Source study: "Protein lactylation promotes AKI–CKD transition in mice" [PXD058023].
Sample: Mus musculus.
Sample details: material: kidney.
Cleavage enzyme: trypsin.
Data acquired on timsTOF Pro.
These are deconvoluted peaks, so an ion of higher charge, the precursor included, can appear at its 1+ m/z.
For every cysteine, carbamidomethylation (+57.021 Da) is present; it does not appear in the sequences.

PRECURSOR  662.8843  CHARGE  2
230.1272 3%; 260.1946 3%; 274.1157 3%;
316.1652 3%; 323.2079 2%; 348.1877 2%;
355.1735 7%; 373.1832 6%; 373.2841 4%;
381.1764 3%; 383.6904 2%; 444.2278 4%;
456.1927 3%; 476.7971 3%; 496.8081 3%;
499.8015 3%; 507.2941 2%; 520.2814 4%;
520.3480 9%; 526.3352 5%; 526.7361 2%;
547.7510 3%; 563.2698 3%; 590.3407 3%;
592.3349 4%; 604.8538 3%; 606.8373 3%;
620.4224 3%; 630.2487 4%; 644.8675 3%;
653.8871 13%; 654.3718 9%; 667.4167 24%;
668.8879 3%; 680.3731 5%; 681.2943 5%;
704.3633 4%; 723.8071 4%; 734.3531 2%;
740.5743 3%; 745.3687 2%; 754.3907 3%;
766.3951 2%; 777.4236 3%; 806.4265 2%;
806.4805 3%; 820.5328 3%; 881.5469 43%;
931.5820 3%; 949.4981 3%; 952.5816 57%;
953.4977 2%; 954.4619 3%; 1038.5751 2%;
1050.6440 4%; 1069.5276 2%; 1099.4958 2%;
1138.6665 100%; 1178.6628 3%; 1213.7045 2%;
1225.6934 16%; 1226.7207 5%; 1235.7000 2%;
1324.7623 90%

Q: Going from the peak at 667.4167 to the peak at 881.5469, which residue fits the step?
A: The separation is 214.1302, consistent with lysine (K) with hydroxyisobutyrylation at residue mass 214.1317.

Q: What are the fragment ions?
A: y2 +LK 260.1946, y3 +L 373.2841, y4 +F 520.3480, y5 +F 667.4167, y6 +K[+86.0368] 881.5469, y7 +A 952.5816, y7²⁺ 476.7971, y8 +W 1138.6665, y9 +S 1225.6934, b3 +VSW 373.1832, b4 +A 444.2278, b9 1178.6628, b3-H2O 355.1735, prec-H2O²⁺ 653.8871, prec-NH3²⁺ 654.3718, prec 1324.7623, int(SW) 274.1157

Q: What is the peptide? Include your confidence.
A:
1. VSWAK[+86.0368]FFLLK: probable

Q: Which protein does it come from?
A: Aldehyde dehydrogenase family 3 member A2 (Aldh3a2, P47740), residues 448 to 457 (shared; other genes: 1).

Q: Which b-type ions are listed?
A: b3, b4 and b9.

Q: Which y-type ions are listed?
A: y2, y3, y4, y5, y6, y7, y8 and y9.

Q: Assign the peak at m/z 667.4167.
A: Peak m/z 667.4167 -> y5: the last 5 residues (FFLLK), charge 1+.